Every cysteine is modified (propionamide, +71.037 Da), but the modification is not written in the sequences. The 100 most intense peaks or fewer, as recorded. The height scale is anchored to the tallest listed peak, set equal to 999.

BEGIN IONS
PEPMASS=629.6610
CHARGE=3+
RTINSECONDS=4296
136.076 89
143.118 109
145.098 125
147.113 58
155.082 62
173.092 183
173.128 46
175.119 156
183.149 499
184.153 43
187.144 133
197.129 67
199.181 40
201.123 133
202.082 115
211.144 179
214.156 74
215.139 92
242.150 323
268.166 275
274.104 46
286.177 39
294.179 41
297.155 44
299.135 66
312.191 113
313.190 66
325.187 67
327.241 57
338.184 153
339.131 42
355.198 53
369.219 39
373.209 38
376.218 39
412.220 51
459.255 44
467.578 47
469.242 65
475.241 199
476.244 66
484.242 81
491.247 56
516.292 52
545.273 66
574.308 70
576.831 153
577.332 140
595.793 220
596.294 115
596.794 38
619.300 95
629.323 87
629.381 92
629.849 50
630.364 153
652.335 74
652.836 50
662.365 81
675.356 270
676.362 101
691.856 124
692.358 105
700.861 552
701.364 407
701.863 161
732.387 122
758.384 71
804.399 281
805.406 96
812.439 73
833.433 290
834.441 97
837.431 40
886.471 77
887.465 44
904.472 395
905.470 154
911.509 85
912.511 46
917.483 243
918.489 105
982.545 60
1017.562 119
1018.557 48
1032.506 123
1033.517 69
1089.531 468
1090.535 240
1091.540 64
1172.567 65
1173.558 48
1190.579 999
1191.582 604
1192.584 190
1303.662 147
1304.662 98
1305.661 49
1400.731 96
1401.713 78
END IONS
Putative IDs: {"ATISNPITGDLETVHYR": "very strong, 99%"}
Modified residues: none
Precursor mass error: +4.1 ppm
Explained intensity: 71%
Cleavages seen: 15 of 16
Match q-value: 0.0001
Organism: Homo sapiens
Observed mass: 1885.961 Da
Ion assignments: 1190.58 (y10); 1191.58 (y10 M+1); 700.86 (y12^2); 183.15 (internal PI-CO); 1089.53 (y9); 701.36 (y12^2 M+1); 804.40 (y6); 268.17 (b3-H2O); 675.36 (y5); 917.48 (y7); 1090.54 (y9 M+1); 595.79 (y10^2); 475.24 (y3); 1192.58 (y10 M+2); 173.09 (b2); 211.14 (internal PI); 701.86 (y12^2 M+2); 175.12 (y1); 338.18 (y2); 1303.66 (y11); 187.14 (internal TI-CO); 201.12 (internal IS); 145.10 (a2); 691.86 (y12-H2O^2); 1032.51 (y8); 202.08 (internal SN); 596.29 (y10^2 M+1); 312.19 (internal PIT); 692.36 (y12-H2O^2 M+1); 918.49 (y7 M+1); 676.36 (y5 M+1); 1304.66 (y11 M+1); 805.41 (y6 M+1); 215.14 (internal TI); 136.08 (imm Y); 484.24 (internal PITGD); 652.34 (y11^2); 574.31 (y4); 1033.52 (y8 M+1); 197.13 (internal TI-H2O); 325.19 (internal NPI); 299.14 (internal SNP); 476.24 (y3 M+1); 545.27 (y9^2); 469.24 (b5-H2O); 1172.57 (y10-H2O); 1091.54 (y9 M+2); 155.08 (b2-H2O); 355.20 (b4-H2O); 412.22 (internal ISNP); 652.84 (y11^2 M+1); 1305.66 (y11 M+2); 274.10 (internal TGD); 173.13 (internal IS-CO); 184.15 (internal PI-CO M+1); 294.18 (internal PIT-H2O); 286.18 (b3); 596.79 (y10^2 M+2); 373.21 (b4)

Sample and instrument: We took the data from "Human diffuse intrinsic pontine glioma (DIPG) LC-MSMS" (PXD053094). Sample: Homo sapiens. Conditions of this sample: material: anti-Flag immunoprecipitate from whole-cell lysate; extract: Flag affinity pull-down, SDS-PAGE gel bands. Peptides were generated by digestion with trypsin. Instrument and fragmentation method: Q Exactive HF, HCD.